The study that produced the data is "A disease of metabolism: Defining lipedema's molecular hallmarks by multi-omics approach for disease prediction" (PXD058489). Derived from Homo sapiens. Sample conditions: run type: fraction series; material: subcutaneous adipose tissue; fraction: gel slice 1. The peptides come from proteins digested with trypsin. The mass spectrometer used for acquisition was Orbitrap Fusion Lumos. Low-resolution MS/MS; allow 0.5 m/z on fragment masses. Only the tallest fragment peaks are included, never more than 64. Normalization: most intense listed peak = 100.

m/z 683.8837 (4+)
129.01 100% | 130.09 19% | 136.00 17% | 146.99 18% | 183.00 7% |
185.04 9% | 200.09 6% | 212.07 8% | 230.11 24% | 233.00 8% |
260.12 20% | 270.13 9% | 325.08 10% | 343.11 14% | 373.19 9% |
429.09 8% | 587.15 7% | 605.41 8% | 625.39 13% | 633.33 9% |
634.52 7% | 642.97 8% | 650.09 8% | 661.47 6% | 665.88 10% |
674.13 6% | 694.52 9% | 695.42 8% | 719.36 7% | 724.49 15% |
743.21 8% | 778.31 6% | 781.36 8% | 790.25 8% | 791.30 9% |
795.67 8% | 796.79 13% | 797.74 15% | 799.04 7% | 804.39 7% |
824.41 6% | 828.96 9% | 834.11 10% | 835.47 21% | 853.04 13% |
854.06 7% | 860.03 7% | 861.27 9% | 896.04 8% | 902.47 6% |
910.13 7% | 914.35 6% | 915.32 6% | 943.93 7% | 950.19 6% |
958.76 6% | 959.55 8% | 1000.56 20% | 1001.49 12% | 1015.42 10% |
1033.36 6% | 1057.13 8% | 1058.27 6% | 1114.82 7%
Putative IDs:
* TKLGYSPLHQAAQQGHTDIVTLLLK | very high
PTMs: none
Elemental formula: C123H202N34O36
Intensity explained: 35%
Backbone bonds with an ion: 8 of 24
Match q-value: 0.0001
Neutral mass: 2731.506 Da
Annotation:
129.01	y1-H2O
230.11	b2
260.12	y2
146.99	y1
136.00	imm. Y
343.11	b3
373.19	y3
633.33	b6-NH3
605.41	y11^2
212.07	b2-H2O
910.13	b17^2
804.39	y15^2
719.36	a7